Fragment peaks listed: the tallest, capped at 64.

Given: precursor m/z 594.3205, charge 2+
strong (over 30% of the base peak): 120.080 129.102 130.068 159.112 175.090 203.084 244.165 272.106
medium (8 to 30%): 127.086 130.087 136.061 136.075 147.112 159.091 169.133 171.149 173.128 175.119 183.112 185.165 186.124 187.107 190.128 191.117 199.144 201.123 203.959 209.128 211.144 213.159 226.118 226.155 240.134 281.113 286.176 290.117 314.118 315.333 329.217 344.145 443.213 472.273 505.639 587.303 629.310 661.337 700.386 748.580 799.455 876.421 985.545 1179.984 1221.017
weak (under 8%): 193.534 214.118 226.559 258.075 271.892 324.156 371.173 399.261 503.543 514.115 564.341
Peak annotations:
147.112  y1
244.165  y2
472.273  y4
587.303  y5
700.386  y6
799.455  y7
985.545  y9
203.084  b2
290.117  b3
129.102  y1-H2O
130.087  y1-NH3
226.155  y2-H2O
272.106  b3-H2O
371.173  b4-H2O
175.090  a2
286.176  SVV internal
344.145  IDD internal
399.261  SVVI internal
443.213  VIDD internal
Top hit: MASVVIDDLPK - near certain
Elemental formula: C52H90N12O17S
Calculated monoisotopic mass: 1186.6268 Da
Mass error: -0.3 ppm
Share of listed intensity explained: 47%
Cleavages seen: 8 of 10
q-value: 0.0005
Protein: DNA excision repair protein ERCC-6-like (ERCC6L, Q2NKX8)
Location: 772-782
Order not fixed by the main ion series: M1-A2, D8-L9

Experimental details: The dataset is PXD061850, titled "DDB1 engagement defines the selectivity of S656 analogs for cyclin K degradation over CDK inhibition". Sample origin: Homo sapiens. Conditions of this sample: strain: OCI-AML5; material: cells. Proteins were cut into peptides with trypsin. The peptide ions were fragmented by HCD; the mass spectrometer was Q Exactive HF.